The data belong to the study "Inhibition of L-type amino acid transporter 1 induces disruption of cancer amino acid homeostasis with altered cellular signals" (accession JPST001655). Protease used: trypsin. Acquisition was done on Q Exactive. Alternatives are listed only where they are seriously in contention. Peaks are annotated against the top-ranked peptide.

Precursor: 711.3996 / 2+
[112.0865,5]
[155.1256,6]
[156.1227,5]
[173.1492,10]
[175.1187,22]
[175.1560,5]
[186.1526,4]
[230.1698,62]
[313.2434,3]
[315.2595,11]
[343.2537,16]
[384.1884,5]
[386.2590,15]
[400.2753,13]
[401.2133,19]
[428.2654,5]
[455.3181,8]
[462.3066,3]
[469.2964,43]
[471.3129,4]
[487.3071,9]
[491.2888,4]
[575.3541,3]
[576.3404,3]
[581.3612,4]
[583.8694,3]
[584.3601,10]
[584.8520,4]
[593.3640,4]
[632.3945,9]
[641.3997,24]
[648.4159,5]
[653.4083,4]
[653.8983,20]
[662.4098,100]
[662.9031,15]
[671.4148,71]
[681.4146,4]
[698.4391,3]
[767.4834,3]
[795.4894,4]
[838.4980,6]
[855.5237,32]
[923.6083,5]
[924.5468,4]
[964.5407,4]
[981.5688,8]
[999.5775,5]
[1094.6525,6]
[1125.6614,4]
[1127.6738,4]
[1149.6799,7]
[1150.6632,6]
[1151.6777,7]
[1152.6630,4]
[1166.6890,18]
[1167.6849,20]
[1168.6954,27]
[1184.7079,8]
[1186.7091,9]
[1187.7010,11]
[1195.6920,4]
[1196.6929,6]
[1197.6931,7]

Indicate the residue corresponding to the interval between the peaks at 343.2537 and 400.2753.
Between the peaks lies a gap of 57.0216, matching glycine (G), for which the residue mass is 57.0215.

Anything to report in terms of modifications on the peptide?
Yes, record a TMT 6/10/11-plex tag on the N-terminus, phosphorylation on S3 and a TMT 6/10/11-plex tag on K5.

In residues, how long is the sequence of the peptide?
Peptide length = 8 residues.

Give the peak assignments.
mz,ion
175.1187,y1+
401.2133,y3+
855.5237,y5+
428.2654,y5++
343.2537,b1+
400.2753,b2+
384.1884,y3-NH3+
838.4980,y5-NH3+
924.5468,y6-H3PO4+
981.5688,y7-H3PO4+
491.2888,y7-H3PO4++
469.2964,b3-H3PO4+
923.6083,b5-H3PO4+
462.3066,b5-H3PO4++
575.3541,b7-H3PO4++
315.2595,a1+
662.4098,precursor-H3PO4++
584.3601,int(K(tmt)PE)
681.4146,int(PK(tmt)PE)
112.0865,immonium R-NH3
230.1698,whole tag

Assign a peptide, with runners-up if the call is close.
(tmt)-LGS(ph)PK(tmt)PER
How sure: very strong
Competing matches: none in contention